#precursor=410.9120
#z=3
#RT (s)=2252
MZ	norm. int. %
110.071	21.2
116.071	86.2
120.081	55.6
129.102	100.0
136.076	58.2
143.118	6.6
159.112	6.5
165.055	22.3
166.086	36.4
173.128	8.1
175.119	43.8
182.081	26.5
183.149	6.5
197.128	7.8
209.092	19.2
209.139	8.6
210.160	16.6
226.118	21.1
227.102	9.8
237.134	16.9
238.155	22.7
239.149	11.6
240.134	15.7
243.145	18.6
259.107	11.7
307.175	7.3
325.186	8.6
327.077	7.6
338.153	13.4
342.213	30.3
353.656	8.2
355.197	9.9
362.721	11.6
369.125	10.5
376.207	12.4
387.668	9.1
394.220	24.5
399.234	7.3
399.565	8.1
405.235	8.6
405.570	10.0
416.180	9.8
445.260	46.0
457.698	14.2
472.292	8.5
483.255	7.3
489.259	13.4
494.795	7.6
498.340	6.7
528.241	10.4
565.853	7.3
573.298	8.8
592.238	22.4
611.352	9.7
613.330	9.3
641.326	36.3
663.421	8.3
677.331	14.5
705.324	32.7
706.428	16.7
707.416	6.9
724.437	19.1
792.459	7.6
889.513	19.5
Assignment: NKVPEKQKLF (confidence 99%)
Mods: none | Error: +0.8 ppm | Matched intensity: 28% | Neutral mass: 1229.714 Da
Annotated peaks:
ion	m/z
y(1)	166.086
y(5)	663.421
y(6)	792.459
y(7)	889.513
y(7)++	445.260
y(8)++	494.795
b(2)	243.145
b(3)	342.213
b(2)-NH3	226.118
b(3)-NH3	325.186
parent-NH3+++	405.235
int(PEK)	355.197
int(PEKQ)	483.255
int(KQKL)	498.340
int(PEKQK)	611.352
int(PEKQKL)	724.437
imm. F	120.081
parent-NH3+++ M+1	405.570

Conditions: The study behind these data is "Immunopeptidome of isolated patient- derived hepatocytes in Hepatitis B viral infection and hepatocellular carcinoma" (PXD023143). organism=Homo sapiens. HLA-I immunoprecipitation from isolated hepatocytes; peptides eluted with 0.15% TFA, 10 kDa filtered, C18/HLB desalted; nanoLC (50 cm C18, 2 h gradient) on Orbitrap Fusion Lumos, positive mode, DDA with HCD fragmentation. Conditions of this sample: extract: HLA-I bound peptides (immunoprecipitation). Digestion: none; peptides measured without protease treatment. Recorded with HCD fragmentation (instrument: Orbitrap Fusion Lumos).